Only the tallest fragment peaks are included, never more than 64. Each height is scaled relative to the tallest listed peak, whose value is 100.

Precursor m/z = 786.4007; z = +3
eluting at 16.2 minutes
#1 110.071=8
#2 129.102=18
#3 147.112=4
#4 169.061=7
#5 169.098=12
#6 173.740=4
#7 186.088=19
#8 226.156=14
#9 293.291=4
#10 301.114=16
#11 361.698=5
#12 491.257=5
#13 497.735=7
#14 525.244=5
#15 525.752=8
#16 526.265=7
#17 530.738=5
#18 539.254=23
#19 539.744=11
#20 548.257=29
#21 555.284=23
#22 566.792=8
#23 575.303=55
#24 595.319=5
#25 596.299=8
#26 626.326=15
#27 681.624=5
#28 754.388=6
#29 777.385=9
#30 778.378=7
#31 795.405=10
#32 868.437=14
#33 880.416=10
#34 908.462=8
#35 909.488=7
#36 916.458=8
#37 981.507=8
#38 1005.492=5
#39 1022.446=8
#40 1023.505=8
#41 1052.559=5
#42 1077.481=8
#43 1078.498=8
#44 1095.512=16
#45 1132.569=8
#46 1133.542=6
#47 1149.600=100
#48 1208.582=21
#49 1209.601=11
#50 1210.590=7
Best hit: GQDPKPEQNTLPALNQAPSSHK (confidence 0.99)
Modified residues: none | Elemental formula: C100H161N31O35 | Error: +1.3 ppm | Share of listed intensity explained: 79% | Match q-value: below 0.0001 | Protein: Histone-lysine N-methyltransferase, H3 lysine-36 specific (NSD1, Q96L73) | Location: 2668-2689 | Species: Homo sapiens | Stretches of unproven order: G1-Q2, P4-K5, P6-Q8, P18-H21
Fragment assignments: y1 +K (147.112), y5 (555.284), y6 +A (626.326), y7 +Q (754.388), y8 +N (868.437), y9 +L (981.507), y9²⁺ (491.257), y10 +A (1052.559), y11 +P (1149.600), y11²⁺ (575.303), y17²⁺ (916.458), b2 +GQ (186.088), b3 +D (301.114), b5 +PK (526.265), b8 +PEQ (880.416), b9²⁺ +N (497.735), b10 +T (1095.512), b10²⁺ (548.257), b11 +L (1208.582), y1-H2O (129.102), y11-NH3 (1132.569), y11-NH3²⁺ (566.792), b2-NH3 (169.061), b10-H2O (1077.481), b10-NH3 (1078.498), b10-H2O²⁺ (539.254), b10-NH3²⁺ (539.744), internal PA (169.098), internal PK (226.156), internal PALNQA (595.319), imm H (110.071)

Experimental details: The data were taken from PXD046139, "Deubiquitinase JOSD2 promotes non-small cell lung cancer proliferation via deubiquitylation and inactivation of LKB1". Sample origin: Homo sapiens. Sample conditions: material: cell lysate affinity pull-down. The digestion used trypsin. Peptides were fragmented with HCD and the spectra were recorded on Q Exactive Plus.